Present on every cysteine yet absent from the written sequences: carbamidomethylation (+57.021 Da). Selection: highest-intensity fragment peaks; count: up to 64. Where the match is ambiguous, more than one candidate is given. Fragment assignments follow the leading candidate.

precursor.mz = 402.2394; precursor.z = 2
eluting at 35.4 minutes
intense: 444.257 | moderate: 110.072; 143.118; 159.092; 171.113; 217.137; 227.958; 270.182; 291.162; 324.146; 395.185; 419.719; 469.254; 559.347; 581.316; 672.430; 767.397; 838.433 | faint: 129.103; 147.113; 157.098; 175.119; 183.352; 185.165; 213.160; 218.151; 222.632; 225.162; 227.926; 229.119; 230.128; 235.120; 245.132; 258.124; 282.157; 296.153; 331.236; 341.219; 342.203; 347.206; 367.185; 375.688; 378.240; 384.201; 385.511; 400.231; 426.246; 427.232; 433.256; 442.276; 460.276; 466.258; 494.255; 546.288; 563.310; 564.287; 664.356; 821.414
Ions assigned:
147.113 y1+
218.151 y2+
331.236 y3+
460.276 y4+
559.347 y5+
672.430 y6+
245.132 b2+
129.103 y1-H2O+
217.137 a2+
Putative IDs:
* MLVELAK (strong, 90%)
Elemental formula: C36H66N8O10S
Monoisotopic mass: 802.4623 Da
Precursor mass error: +2.5 ppm
Matched intensity: 15%
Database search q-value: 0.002
Residues whose order the peaks leave open: none
Probable co-eluting peptide: VGIVAWHPTAR [z=3] - b2+ 157.098, y1+ 175.119, b3+ 270.182, y3+ 347.206, y4+ 444.257, y5+ 581.316, y6+ 767.397, y7+ 838.433

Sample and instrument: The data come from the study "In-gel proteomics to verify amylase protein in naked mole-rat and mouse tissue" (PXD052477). Species in the dataset: Mus musculus and Heterocephalus glaber. Sample details: extract: in-gel tryptic digest. Digestion enzyme: trypsin. Tandem mass spectra were obtained on Orbitrap Exploris 480 by means of HCD fragmentation.